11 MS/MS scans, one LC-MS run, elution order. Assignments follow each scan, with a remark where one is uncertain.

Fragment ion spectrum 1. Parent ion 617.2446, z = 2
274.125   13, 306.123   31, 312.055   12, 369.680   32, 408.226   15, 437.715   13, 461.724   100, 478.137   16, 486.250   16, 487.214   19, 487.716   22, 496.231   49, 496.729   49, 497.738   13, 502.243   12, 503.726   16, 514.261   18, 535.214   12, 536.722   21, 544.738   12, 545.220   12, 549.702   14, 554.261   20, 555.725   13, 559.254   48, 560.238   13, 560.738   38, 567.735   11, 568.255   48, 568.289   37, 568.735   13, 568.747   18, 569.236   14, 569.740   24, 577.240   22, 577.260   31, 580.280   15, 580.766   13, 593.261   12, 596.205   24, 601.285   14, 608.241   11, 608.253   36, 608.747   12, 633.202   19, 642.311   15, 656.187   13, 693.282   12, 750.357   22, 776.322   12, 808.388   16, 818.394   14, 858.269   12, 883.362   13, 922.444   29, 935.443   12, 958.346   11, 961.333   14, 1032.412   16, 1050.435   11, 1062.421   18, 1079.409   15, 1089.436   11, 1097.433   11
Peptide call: GSS[Phospho]PSHSATSVH, 99%
Mass error: -6.2 ppm
Species: Homo sapiens
Fragment assignments:
  514.261 y5
  369.680 y7^2+
  922.444 y9
  461.724 y9^2+
  1089.436 y10
  545.220 y10^2+
  312.055 b3
  633.202 b6
  496.231 y10-98^2+
  478.137 b5-18
  961.333 b10-18
  568.255 parent-98^2+
  608.241 parent-18^2+
  496.729 y10-98^2+ iso1
  608.747 parent-18^2+ iso1

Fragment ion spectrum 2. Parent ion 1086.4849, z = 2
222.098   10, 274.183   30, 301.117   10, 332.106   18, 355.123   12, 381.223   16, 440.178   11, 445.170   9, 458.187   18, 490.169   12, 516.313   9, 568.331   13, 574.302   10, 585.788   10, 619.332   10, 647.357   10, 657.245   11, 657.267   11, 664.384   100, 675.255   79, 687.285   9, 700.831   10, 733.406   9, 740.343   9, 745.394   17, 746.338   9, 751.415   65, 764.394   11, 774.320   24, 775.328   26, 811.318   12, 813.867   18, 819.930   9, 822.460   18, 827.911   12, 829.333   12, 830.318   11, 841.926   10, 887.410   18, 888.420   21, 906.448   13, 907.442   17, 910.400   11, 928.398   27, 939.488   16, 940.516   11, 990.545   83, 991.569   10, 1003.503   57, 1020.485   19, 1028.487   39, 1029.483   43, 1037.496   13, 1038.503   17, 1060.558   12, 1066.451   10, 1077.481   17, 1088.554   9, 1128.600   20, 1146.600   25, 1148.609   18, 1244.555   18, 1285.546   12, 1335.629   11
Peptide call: GDDLGAQDGVSS[Phospho]PAASPGHVVR, 85%
Mass error: -4.2 ppm
Species: Homo sapiens
Fragment assignments:
  274.183 y2
  664.384 y6
  751.415 y7
  822.460 y8
  990.545 y10
  1244.555 y12
  700.831 y14^2+
  458.187 b5
  829.333 b9
  928.398 b10
  647.357 y6-17
  733.406 y7-18
  1146.600 y12-98
  813.867 y16-17^2+
  440.178 b5-18
  811.318 b9-18
  910.400 b10-18
  1037.496 parent-98^2+
  1077.481 parent-18^2+

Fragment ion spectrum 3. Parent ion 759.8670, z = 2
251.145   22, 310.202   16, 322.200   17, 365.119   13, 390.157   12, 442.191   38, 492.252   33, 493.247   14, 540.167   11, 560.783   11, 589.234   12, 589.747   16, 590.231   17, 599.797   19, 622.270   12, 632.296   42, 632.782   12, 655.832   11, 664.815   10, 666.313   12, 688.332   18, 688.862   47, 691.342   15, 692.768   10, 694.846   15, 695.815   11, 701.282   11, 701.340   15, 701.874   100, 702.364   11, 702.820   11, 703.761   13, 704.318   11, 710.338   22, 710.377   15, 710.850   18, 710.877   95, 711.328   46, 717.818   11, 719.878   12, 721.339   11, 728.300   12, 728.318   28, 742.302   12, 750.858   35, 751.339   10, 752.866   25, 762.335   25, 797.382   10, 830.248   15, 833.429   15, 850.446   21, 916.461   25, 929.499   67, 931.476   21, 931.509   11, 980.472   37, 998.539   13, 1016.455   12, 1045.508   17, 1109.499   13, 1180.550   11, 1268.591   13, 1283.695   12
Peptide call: HLATS[Phospho]PILSEGASR, 30%
Fragment assignments:
  929.499 y9
  1268.591 y12
  691.342 y13^2+
  251.145 b2
  590.231 b5
  998.539 y10-98
  1283.695 y13-98
  492.252 b5-98
  710.877 parent-98^2+
  750.858 parent-18^2+

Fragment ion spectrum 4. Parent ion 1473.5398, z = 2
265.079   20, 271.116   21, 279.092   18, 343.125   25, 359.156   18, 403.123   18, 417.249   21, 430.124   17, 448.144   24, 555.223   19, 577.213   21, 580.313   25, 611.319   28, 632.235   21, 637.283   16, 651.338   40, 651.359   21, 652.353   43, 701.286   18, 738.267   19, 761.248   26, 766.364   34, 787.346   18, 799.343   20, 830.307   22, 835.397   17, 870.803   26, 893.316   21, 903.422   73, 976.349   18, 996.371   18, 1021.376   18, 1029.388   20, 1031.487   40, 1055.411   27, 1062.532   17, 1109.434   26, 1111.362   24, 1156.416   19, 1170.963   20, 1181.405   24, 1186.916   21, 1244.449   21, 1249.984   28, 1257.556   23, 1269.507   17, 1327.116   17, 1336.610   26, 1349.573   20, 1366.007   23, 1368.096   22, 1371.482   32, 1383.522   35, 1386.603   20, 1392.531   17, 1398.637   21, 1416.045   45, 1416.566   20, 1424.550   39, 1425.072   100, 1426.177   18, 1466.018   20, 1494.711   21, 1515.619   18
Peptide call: EGM[Oxidation]NPSYDEYADS[Phospho]DEDQHDAYLER at M+1, 70%; EGM[Oxidation]NPS[Phospho]YDEYADSDEDQHDAYLER at M+1, 5%
Fragment assignments for the leading candidate:
  417.249 y3
  580.313 y4
  651.338 y5
  766.364 y6
  903.422 y7
  1031.487 y8
  448.144 b4
  632.235 b6
  1257.556 y10-18
  1021.376 b9-18
  1371.482 b12-17

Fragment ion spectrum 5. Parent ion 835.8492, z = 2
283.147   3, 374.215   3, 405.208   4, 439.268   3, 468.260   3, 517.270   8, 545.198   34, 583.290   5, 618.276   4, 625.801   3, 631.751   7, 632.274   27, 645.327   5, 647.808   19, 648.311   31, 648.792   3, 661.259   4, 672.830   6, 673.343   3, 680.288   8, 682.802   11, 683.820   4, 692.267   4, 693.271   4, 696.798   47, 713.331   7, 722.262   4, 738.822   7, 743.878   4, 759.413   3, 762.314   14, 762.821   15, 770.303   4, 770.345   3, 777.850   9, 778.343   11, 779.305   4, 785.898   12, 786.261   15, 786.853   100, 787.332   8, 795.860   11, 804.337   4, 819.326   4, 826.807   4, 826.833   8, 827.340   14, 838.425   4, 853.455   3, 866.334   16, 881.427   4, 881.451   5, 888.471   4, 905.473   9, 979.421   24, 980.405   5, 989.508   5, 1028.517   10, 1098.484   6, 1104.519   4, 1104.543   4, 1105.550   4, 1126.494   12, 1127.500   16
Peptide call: RGS[Phospho]LEENLFHEME, 99%
Mass error: +1.9 ppm
Species: Homo sapiens
Fragment assignments:
  545.198 y4
  692.267 y5
  866.334 b7
  979.421 b8
  1126.494 b9
  632.274 b10^2+
  696.798 b11^2+
  762.314 b12^2+
  787.332 y6-18
  680.288 y11-98^2+
  283.147 b3-98
  881.451 b8-98
  1028.517 b9-98
  583.290 b10-98^2+
  647.808 b11-98^2+
  713.331 b12-98^2+
  1098.484 a9
  786.853 parent-98^2+
  826.833 parent-18^2+
  827.340 parent-17^2+
  762.821 b12^2+ iso1
  1127.500 b9 iso1

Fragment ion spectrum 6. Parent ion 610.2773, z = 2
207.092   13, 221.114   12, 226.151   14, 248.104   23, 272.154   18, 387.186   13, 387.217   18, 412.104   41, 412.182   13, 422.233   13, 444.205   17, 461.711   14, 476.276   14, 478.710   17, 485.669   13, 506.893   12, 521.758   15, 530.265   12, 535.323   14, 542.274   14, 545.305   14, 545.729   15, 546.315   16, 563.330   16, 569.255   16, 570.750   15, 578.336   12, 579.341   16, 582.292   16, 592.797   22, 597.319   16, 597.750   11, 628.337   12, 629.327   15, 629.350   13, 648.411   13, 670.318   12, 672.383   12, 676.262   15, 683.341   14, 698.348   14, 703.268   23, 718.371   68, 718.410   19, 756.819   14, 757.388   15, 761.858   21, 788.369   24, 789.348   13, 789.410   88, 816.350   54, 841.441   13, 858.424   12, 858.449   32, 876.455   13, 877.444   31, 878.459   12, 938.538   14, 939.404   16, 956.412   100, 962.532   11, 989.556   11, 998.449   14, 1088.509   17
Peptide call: TET[Phospho]PPPLASLN, 70%; T[Phospho]ETPPPLASLN, 25%
Species: Homo sapiens
Fragment assignments for the leading candidate:
  412.104 b3
  703.268 b6
  816.350 b7
  387.186 y4-17
  597.319 y6-17
  718.371 b7-98
  789.410 b8-98
  876.455 b9-98
  956.412 b9-18

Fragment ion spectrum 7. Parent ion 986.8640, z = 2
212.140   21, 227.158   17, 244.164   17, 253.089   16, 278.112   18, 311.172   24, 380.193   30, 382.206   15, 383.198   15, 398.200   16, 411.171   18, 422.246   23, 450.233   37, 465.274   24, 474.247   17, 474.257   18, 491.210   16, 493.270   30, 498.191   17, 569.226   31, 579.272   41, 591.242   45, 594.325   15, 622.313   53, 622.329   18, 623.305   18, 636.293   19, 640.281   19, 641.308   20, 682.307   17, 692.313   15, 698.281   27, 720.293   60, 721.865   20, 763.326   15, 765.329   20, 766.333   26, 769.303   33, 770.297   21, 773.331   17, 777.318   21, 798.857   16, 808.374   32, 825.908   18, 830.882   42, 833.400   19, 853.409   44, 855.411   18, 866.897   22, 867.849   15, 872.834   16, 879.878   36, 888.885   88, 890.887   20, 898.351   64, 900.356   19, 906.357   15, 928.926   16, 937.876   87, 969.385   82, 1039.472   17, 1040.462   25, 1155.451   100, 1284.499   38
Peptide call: AS[Phospho]LGS[Phospho]LEGEAEAEASS[Phospho]PK, 80%; AS[Phospho]LGS[Phospho]LEGEAEAEAS[Phospho]SPK, 10%
Species: Homo sapiens
Fragment assignments for the leading candidate:
  244.164 y2
  411.171 y3
  498.191 y4
  569.226 y5
  698.281 y6
  769.303 y7
  898.351 y8
  969.385 y9
  1155.451 y11
  1284.499 y12
  867.849 y16^2+
  311.172 b4-98
  720.293 b7-98
  777.318 b8-98
  906.357 b9-98
  937.876 parent-98^2+

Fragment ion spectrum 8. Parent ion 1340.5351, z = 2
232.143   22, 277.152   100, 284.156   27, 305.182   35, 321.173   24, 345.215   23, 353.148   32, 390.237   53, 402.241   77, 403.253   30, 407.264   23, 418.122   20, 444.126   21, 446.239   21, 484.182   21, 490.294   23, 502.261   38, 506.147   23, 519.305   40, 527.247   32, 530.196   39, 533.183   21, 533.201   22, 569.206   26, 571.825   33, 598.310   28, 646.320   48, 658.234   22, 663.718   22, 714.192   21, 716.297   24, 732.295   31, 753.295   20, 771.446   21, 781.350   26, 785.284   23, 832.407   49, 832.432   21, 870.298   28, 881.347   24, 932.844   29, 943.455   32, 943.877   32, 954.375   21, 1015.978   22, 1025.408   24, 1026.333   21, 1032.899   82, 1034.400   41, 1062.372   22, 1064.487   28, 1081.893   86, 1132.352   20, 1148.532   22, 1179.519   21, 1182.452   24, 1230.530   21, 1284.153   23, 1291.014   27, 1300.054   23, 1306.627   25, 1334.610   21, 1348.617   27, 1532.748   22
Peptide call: LYLQPGMEDGS[Phospho]DDMDTSVEDIGGR, 80%
Fragment assignments:
  232.143 y2
  402.241 y4
  646.320 y6
  832.407 y8
  1179.519 y11
  1081.893 y20^2+
  277.152 b2
  390.237 b3
  1032.899 y20-98^2+
  598.310 b5-17
  502.261 internal YLQP

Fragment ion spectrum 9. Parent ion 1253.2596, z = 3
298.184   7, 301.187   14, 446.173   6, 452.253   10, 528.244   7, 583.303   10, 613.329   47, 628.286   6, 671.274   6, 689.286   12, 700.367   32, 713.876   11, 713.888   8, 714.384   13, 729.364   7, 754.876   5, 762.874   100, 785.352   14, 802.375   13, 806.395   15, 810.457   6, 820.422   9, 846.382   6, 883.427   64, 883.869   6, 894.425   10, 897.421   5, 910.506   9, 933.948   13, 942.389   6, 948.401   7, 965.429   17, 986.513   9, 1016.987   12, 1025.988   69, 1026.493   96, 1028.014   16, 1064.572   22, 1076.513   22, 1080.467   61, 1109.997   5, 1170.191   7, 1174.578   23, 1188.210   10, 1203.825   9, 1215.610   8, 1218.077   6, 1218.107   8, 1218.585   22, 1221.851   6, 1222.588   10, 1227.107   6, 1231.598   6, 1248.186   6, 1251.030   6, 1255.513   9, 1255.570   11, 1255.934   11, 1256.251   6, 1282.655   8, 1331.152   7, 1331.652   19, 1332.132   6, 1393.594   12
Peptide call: AMVADNSLYDP[Oxidation]ESPVTPSTPGSPPVS[Phospho]PGPLSPGGTPGK at M+1, 50%; AMVADNSLYDPESP[Oxidation]VTPSTPGSPPVS[Phospho]PGPLSPGGTPGK at M+1, 40%
Species: Homo sapiens
Fragment assignments for the leading candidate:
  301.187 y3
  613.329 y7
  700.367 y8
  910.506 y10
  1064.572 y12
  762.874 y16^2+
  806.395 y17^2+
  883.427 y19^2+
  933.948 y20^2+
  1025.988 y22^2+
  1076.513 y23^2+
  1174.578 y25^2+
  1218.107 y26^2+
  689.286 b7
  802.375 b8
  965.429 b9
  1080.467 b10
  713.888 y16-98^2+
  1016.987 y22-18^2+
  671.274 b7-18
  785.352 b8-17
  948.401 b9-17
  452.253 internal PGPLS
  714.384 y16-98^2+ iso1
  1026.493 y22^2+ iso1

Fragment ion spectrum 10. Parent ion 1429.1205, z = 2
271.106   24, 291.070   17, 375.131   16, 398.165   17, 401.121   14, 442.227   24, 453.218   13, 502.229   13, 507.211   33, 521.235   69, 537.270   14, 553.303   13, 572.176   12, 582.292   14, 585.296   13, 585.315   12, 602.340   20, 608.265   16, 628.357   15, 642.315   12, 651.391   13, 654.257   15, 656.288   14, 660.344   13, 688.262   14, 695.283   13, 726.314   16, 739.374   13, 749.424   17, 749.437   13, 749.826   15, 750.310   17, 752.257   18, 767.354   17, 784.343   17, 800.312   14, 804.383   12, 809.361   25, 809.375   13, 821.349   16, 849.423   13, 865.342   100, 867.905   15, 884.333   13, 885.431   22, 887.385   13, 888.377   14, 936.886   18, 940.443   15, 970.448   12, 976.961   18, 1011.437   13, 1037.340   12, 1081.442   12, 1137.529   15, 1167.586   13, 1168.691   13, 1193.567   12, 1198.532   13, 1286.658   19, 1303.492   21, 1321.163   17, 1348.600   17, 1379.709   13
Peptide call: RSDS[Phospho]PEIPFQAAAGPSDGLDASSPGNSF, 50%; RS[Phospho]DSPEIPFQAAAGPSDGLDASSPGNSF, 10%
Fragment assignments for the leading candidate:
  521.235 y5
  608.265 y6
  752.257 b6
  865.342 b7
  767.354 b7-98

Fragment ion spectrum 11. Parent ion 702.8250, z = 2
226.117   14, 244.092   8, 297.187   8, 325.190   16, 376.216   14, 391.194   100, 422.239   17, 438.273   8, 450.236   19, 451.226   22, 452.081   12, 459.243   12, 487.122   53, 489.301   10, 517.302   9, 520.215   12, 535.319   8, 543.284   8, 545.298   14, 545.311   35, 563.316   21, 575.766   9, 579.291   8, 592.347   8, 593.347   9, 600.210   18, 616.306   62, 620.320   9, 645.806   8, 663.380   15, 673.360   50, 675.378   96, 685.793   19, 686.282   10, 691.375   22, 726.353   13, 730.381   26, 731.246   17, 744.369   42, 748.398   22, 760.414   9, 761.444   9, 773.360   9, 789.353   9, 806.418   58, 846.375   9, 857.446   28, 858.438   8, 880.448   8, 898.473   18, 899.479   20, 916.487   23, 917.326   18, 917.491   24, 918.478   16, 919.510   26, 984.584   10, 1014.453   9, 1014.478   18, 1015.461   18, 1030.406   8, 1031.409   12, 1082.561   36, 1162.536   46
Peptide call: SS[Phospho]PPVLQGPAPAGF, 70%; S[Phospho]SPPVLQGPAPAGF, 15%
Species: Homo sapiens
Fragment assignments for the leading candidate:
  391.194 y4
  616.306 y7
  744.369 y8
  857.446 y9
  789.353 b7
  846.375 b8
  1014.478 b10
  450.236 b5-98
  563.316 b6-98
  691.375 b7-98
  748.398 b8-98
  916.487 b10-98
  226.117 internal GPA
  438.273 internal PVLQ
  535.319 internal PPVLQ
  592.347 internal PPVLQG
  917.491 b10-98 iso1

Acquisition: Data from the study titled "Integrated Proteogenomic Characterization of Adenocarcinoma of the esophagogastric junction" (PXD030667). The specimen is from Homo sapiens. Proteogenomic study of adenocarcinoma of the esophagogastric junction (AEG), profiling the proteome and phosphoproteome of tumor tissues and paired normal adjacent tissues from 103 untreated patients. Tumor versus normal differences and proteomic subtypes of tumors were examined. Tissue ground in liquid nitrogen, Triton X-100 lysis, TCA precipitation, trypsin digestion; IMAC phosphopeptide enrichment for phosphoproteome; nanoElute nanoLC on 25 cm C18 column, timsTOF Pro in PASEF mode. Digestion protease: trypsin.